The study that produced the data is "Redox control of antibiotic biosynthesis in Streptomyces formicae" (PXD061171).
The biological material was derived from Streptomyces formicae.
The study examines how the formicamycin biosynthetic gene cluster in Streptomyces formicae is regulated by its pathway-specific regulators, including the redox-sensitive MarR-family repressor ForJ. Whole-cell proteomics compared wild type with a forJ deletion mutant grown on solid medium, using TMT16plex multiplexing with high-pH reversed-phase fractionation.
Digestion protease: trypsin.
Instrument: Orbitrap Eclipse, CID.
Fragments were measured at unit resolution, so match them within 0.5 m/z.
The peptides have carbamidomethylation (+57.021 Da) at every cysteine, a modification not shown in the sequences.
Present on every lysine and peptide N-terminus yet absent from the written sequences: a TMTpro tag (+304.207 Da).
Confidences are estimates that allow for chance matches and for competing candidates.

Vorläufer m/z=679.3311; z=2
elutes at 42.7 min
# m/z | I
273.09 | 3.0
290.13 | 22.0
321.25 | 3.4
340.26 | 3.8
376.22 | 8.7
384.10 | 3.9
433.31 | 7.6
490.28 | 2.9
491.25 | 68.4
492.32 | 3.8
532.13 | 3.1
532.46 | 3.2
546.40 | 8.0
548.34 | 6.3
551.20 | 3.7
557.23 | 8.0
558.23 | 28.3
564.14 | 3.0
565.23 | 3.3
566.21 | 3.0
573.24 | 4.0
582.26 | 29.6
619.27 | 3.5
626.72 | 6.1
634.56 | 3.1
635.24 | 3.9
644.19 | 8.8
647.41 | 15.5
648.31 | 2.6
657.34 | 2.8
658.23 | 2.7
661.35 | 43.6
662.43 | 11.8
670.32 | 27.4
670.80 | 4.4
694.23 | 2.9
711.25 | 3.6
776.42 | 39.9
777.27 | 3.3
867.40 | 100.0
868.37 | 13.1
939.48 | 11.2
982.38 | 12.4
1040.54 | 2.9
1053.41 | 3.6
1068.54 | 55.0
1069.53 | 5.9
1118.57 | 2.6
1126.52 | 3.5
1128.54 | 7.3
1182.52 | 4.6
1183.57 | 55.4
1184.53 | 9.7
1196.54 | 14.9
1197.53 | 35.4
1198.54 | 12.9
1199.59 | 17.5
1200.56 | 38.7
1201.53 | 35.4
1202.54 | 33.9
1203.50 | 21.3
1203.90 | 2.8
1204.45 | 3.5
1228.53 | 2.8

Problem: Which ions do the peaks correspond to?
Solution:
  290.13 y2 +DR
  582.26 y4 +YE
  711.25 y5 +E
  867.40 y7 +GV
  982.38 y8 +D
  376.22 b1 +A
  491.25 b2 +D
  548.34 b3 +G
  647.41 b4 +V
  776.42 b5 +E
  939.48 b6 +Y
  1068.54 b7 +E
  1183.57 b8 +D
  273.09 y2-NH3
  565.23 y4-NH3
  694.23 y5-NH3
  1040.54 a7
  670.32 precursor-H2O++
  492.32 b2 isotope
  648.31 b4 isotope
  777.27 b5 isotope
  868.37 y7 isotope
  1069.53 b7 isotope
  1184.53 b8 isotope

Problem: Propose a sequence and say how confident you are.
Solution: ADGVEYEDR (prob. 99%)

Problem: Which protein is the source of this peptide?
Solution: Putative ATP-dependent helicase (KY5_0529, A0A291Q215), residues 568 to 576.